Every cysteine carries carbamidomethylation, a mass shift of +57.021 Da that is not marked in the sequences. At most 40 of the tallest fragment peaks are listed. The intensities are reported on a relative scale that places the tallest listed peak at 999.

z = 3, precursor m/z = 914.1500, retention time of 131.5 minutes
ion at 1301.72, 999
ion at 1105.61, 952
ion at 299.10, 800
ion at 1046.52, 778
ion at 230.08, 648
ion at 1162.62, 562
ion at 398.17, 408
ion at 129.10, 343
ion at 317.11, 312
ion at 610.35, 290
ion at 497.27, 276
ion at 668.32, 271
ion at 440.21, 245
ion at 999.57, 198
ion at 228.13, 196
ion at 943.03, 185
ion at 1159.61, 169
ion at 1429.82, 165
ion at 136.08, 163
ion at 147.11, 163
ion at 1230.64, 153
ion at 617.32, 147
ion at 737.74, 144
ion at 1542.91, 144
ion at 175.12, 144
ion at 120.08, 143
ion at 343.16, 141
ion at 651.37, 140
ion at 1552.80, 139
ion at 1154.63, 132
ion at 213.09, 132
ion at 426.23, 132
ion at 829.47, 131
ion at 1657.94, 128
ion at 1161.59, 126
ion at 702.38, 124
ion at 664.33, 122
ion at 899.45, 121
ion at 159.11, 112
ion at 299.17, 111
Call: NDSVNPDINIDLKPTAVLRPYQEK via the M+1 peak (confidence 0.90)
PTMs: none
Calculated mass: 2738.4239 Da
Cleavages seen: 12 of 23
Protein match: General transcription and DNA repair factor IIH helicase/translocase subunit XPB (ERCC3, P19447)
Protein positions: 299-322
Species: Homo sapiens
Stretches of unproven order: N1-D2, P6-D7, N9-I10, P14-R19, P20-E23
Fragment annotation: 129.10 is y1-H2O, 136.08 is immonium Y, 147.11 is y1, 213.09 is int. PD, 228.13 is int. IN, 230.08 is b2, 299.10 is b3-H2O, 317.11 is b3, 343.16 is int. DIN, 398.17 is b4-H2O, 440.21 is int. NPDI, 664.33 is y5, 668.32 is int. PDINID, 829.47 is y14^2+, 943.03 is y16^2+, 999.57 is y17^2+, 1105.61 is y19^2+, 1159.61 is b21-H2O^2+, 1162.62 is y20^2+, 1301.72 is y11, 1429.82 is y12, 1542.91 is y13, 1657.94 is y14

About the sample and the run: In terms of species, the sample is from Homo sapiens. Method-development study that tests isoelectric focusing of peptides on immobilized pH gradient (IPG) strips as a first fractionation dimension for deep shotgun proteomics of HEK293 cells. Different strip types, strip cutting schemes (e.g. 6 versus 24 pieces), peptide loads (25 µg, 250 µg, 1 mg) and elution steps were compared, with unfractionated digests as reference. Recorded for this sample: run type: fraction series; strain: HEK293; material: cells; dose: 250 µg peptide; fraction: 03. Enzyme: trypsin. Frag. method: HCD.